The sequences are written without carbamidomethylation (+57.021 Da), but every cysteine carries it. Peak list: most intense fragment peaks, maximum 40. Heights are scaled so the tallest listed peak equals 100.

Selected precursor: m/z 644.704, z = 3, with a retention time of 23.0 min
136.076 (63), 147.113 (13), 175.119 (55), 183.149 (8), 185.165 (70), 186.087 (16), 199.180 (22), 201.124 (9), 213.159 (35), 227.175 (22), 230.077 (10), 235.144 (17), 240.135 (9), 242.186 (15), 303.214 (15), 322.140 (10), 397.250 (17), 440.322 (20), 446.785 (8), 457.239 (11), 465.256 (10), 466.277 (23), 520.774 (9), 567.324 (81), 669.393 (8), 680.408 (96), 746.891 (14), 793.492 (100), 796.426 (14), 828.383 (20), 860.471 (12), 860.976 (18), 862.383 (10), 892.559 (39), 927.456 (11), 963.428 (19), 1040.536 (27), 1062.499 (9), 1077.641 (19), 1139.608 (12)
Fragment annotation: {"136.08": "imm Y", "175.12": "y1+", "185.17": "a2+", "186.09": "internal GQ", "199.18": "internal LL-CO", "213.16": "b2+", "227.18": "internal LL", "230.08": "internal ND", "242.19": "internal LK", "303.21": "y2+", "397.25": "y6++", "440.32": "b4+", "446.79": "y7++", "457.24": "internal KVND", "466.28": "y3+", "520.77": "b10++", "567.32": "y4+", "669.39": "b6+", "680.41": "y5+", "746.89": "y13++", "793.49": "y6+", "796.43": "y14++", "860.47": "y15++", "860.98": "y15++ 13C", "892.56": "y7+", "1040.54": "b10+", "1077.64": "y9+", "1139.61": "b11+"}
Call: VLKVNDGEGQVLLTYKR (0.99)
Formula: C86H146N24O26; Calculated monoisotopic mass: 1931.0840 Da; Protein match: 30S ribosomal protein S1 (rps1, C7GDH9); Organism: Roseburia intestinalis; Order not shown by the fragments: V1-L2, N5-D6, G7-E8, G9-Q10

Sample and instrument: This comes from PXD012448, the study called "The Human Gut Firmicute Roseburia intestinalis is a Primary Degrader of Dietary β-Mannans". The sample material stems from Roseburia intestinalis L1-82. Protein cleavage by trypsin. The instrument in this experiment was Q Exactive; ions were fragmented by HCD.